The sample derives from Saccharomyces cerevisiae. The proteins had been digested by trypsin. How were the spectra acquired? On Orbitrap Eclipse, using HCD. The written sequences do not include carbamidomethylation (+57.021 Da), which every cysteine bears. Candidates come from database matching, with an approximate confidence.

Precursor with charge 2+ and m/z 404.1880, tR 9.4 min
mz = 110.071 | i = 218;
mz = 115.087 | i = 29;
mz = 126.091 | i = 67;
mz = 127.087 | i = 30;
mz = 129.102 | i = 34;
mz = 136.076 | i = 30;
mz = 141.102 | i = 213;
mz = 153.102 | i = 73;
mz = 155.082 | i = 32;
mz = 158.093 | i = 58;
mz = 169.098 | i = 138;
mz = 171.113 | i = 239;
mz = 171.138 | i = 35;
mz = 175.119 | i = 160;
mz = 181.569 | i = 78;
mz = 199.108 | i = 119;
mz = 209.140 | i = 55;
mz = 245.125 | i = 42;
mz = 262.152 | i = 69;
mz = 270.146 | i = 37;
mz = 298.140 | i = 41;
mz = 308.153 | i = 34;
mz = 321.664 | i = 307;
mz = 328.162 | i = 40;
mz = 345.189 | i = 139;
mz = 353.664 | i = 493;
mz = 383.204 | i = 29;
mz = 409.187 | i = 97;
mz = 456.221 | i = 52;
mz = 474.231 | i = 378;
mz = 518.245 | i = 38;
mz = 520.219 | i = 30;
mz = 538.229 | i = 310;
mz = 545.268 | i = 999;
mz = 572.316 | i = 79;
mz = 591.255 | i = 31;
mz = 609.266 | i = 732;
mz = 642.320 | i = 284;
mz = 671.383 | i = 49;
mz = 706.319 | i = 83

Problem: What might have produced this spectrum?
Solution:
1) TPAEM[+15.9949]SR: 0.99

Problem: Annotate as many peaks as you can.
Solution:
PA-CO internal: 141.102
y1-NH3: 158.093
PA internal: 169.098
a2: 171.113
y1: 175.119
b2: 199.108
y2-NH3: 245.125
y2: 262.152
b3: 270.146
PAE internal: 298.140
y6-CH4SO²⁺: 321.664
y3-CH4SO: 345.189
y6²⁺: 353.664
y3: 409.187
y4-CH4SO: 474.231
y4-H2O: 520.219
y4: 538.229
y5-CH4SO: 545.268
y5-H2O: 591.255
y5: 609.266
y6-CH4SO: 642.320
y6: 706.319

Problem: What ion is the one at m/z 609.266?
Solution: The signal at m/z 609.266 is annotated y5: the last 5 residues (AEMSR), charge 1+.

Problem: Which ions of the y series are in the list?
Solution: y1, y2, y3, y4, y5 and y6.